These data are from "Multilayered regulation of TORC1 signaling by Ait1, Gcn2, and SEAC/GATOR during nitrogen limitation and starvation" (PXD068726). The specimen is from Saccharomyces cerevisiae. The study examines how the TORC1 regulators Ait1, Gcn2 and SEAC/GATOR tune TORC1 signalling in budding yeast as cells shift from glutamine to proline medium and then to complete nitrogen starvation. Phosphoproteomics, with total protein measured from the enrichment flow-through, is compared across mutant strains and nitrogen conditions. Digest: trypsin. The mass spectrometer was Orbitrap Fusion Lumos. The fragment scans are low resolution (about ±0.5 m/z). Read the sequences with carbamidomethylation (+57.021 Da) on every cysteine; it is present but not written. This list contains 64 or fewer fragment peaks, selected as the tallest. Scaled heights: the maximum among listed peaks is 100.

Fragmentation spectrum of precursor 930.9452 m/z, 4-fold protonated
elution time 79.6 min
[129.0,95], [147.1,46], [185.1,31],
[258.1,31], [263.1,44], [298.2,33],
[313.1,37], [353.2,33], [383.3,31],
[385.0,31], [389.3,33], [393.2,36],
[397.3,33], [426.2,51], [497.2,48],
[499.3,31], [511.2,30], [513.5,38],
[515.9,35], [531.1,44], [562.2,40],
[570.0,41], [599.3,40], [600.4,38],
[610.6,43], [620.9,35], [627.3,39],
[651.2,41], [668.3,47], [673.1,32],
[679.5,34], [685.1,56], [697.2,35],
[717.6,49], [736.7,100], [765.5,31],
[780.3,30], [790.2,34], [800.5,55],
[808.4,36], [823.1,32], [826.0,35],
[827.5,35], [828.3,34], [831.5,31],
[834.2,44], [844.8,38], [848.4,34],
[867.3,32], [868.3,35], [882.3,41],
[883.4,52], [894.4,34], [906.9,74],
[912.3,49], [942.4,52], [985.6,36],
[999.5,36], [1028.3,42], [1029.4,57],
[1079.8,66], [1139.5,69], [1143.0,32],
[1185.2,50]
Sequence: KVAAEQPSTLNAESIKGEDSGSADVQS(+79.97)VQDHESVK [0.30] or KVAAEQPSTLNAESIKGEDSGSADVQSVQDHES(+79.97)VK [0.25] or KVAAEQPSTLNAES(+79.97)IKGEDSGSADVQSVQDHESVK [0.10] or KVAAEQPSTLNAESIKGEDS(+79.97)GSADVQSVQDHESVK [0.10]
The doubt is over which residue is modified.
Neutral mass: 3719.752 Da
Matched peaks, assuming the first: 147.1 y1, 499.3 b5, 599.3 y5, 627.3 b6, 906.9 prec-H3PO4++++, 912.3 b9, 1028.3 b20++, 1139.5 b11